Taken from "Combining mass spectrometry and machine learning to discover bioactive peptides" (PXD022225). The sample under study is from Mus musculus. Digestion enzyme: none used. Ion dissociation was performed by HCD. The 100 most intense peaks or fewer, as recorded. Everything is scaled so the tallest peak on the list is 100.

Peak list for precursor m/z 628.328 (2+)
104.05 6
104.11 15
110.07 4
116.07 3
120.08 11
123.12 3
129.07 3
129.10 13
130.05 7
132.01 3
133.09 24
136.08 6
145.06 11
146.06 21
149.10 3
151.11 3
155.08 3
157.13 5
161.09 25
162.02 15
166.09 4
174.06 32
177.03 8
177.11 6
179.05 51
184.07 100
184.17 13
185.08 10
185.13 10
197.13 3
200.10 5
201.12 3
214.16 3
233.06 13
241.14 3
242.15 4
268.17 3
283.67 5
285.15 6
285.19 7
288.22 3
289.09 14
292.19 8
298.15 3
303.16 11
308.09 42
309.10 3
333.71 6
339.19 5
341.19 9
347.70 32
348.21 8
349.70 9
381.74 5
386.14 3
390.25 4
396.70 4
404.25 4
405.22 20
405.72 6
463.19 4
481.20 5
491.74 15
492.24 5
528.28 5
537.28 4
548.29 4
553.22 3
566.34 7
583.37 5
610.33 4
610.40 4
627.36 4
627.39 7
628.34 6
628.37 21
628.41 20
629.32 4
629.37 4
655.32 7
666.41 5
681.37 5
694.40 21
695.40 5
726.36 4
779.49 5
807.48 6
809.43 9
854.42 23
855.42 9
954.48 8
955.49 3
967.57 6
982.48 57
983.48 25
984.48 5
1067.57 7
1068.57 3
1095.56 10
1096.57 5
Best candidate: [Acetyl]-MDPLRAQQLAA (99%)
PTMs: acetylation on the N-terminus | Calculated monoisotopic mass: 1254.6391 Da | Backbone bonds with an ion: 8 of 10 | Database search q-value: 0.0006 | Organism: Mus musculus | Observed mass: 1254.641 Da | Residues whose order the peaks leave open: L4-R5
Annotated peaks: 104.05: Imm-M; 146.06: a1; 161.09: y2; 174.06: b1; 289.09: b2; 386.14: b3; 491.74: b8^2+; 492.24: b8^2+ isotope; 548.29: b9^2+; 566.34: int(PLRAQ); 655.32: b5; 694.40: int(PLRAQQ); 695.40: int(PLRAQQ) isotope; 726.36: b6; 854.42: b7; 855.42: b7 isotope; 954.48: a8; 955.49: a8 isotope; 967.57: y9; 982.48: b8; 983.48: b8 isotope; 984.48: b8 2nd isotope; 1067.57: a9; 1068.57: a9 isotope; 1095.56: b9; 1096.57: b9 isotope